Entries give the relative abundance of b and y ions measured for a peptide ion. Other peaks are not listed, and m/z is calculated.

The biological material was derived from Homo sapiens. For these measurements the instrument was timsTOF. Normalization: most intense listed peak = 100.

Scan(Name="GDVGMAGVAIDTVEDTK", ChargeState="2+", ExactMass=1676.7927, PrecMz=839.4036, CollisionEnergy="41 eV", mz=[991.494, 329.146, 460.186, 531.223, 588.245, 920.457, 758.350, 1090.563, 687.313, 692.346, 807.373, 1218.621, 1406.683, 1147.584], intensity=[100, 66, 52, 47, 47, 45, 38, 38, 34, 30, 30, 28, 27, 25], annotation=["y9", "b4", "b5", "b6", "b7", "y8", "b9", "y10", "b8", "y6", "y7", "y12", "y14", "y11"])

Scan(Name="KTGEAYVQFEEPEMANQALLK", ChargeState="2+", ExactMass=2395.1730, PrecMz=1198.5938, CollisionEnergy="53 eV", mz=[1282.595, 416.214, 650.314, 686.420, 877.441, 749.383, 373.281, 1153.552], intensity=[100, 99, 93, 82, 78, 75, 43, 40], annotation=["b11", "b4", "b6", "y6", "b8", "b7", "y3", "b10"])

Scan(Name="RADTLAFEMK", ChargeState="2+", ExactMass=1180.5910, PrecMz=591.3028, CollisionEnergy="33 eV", mz=[625.301, 628.341, 407.196, 839.433, 904.452, 775.410, 557.304, 554.264, 1035.493], intensity=[100, 78, 57, 56, 47, 45, 41, 40, 33], annotation=["y5", "b6", "y3", "y7", "b8", "b7", "b5", "y4", "b9"])

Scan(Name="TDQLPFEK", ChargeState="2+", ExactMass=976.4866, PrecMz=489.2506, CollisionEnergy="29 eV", mz=[520.277, 423.224, 761.419, 633.361, 345.140, 876.446, 458.225, 702.346], intensity=[100, 73, 62, 54, 50, 39, 39, 30], annotation=["y4", "y3", "y6", "y5", "b3", "y7", "b4", "b6"])

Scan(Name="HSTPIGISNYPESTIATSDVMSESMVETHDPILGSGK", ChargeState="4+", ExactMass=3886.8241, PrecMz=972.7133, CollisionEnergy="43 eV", mz=[692.350, 348.188, 536.283, 1110.512, 326.146, 461.272, 909.424, 1070.526, 907.463, 626.830, 958.958, 671.409, 706.388, 1146.030, 1059.988, 1101.523, 786.436, 1024.542, 793.420, 1296.612], intensity=[100, 90, 54, 40, 37, 37, 34, 34, 33, 32, 31, 29, 28, 25, 25, 21, 20, 12, 5, 4], annotation=["y13²⁺", "y4", "b5", "y21²⁺", "b3", "y5", "y17²⁺", "b10", "b9", "y12²⁺", "y18²⁺", "y7", "b7", "y22²⁺", "y20²⁺", "b21²⁺", "y8", "y10", "b8", "y25²⁺"])

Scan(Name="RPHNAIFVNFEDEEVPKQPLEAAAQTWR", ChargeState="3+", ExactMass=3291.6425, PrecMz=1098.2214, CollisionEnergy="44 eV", mz=[849.897, 803.416, 732.379, 1142.595, 1495.802, 1045.542, 1270.654], intensity=[100, 83, 79, 58, 19, 17, 17], annotation=["b14²⁺", "y7", "y6", "y10", "y13", "y9", "y11"])

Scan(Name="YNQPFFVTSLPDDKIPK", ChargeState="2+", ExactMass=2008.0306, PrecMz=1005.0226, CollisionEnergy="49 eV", mz=[406.172, 812.451, 244.166, 896.430, 1113.615, 1212.683, 1506.820, 925.535, 1012.567, 503.225, 600.372, 997.478, 278.114], intensity=[100, 99, 59, 59, 58, 57, 57, 42, 38, 28, 23, 20, 8], annotation=["b3", "y7", "y2", "b7", "y10", "y11", "y13", "y8", "y9", "b4", "y5", "b8", "b2"])

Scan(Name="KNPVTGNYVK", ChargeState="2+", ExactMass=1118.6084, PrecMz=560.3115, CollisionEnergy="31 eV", mz=[877.478, 681.357, 780.425, 991.521, 523.287, 874.442, 973.510, 439.266, 580.309, 711.378], intensity=[100, 93, 58, 57, 50, 46, 35, 33, 29, 18], annotation=["y8", "y6", "y7", "y9", "y4", "b8", "b9", "b4", "y5", "b7"])

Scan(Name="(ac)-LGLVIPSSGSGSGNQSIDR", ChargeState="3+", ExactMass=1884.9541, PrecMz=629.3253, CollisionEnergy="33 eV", mz=[731.350, 780.884, 490.262, 674.808, 732.363, 1348.609, 618.321], intensity=[100, 99, 84, 55, 44, 44, 38], annotation=["y15²⁺", "y16²⁺", "y4", "y14²⁺", "y6", "y14", "y5"])